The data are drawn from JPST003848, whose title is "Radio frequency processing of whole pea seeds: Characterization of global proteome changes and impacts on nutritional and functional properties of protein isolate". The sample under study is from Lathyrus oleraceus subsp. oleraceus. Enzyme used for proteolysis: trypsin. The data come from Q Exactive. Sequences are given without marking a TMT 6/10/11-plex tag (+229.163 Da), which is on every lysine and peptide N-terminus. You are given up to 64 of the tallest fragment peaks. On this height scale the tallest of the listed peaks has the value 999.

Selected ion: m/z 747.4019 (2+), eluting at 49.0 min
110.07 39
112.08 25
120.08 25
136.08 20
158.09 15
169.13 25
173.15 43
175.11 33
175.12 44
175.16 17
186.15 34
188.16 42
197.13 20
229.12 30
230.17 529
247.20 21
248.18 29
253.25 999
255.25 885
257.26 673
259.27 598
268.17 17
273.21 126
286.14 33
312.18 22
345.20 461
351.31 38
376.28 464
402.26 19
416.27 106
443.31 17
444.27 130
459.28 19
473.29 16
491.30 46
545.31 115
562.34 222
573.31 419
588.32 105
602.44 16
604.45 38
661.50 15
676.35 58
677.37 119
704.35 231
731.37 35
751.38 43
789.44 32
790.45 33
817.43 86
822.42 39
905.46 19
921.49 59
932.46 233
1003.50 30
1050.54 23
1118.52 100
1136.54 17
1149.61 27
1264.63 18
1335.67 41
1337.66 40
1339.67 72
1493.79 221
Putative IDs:
1. DVEMIDADK	confident
Molecular formula: C58[13C]8H110N12[15N]2O22S | Calculated monoisotopic mass: 1492.7849 Da | Mass error: +2.9 ppm | Backbone bonds with an ion: 8 of 8 | Measured neutral mass: 1492.789 Da | Residues whose order the peaks leave open: none
What each peak is: 376.28 (y1); 491.30 (y2); 562.34 (y3); 677.37 (y4); 790.45 (y5); 921.49 (y6); 1050.54 (y7); 1149.61 (y8); 345.20 (b1); 444.27 (b2); 573.31 (b3); 704.35 (b4); 817.43 (b5); 932.46 (b6); 1003.50 (b7); 1118.52 (b8); 473.29 (y2-H2O); 416.27 (a2); 545.31 (a3); 676.35 (a4); 789.44 (a5); 1493.79 (parent); 230.17 (tag ion)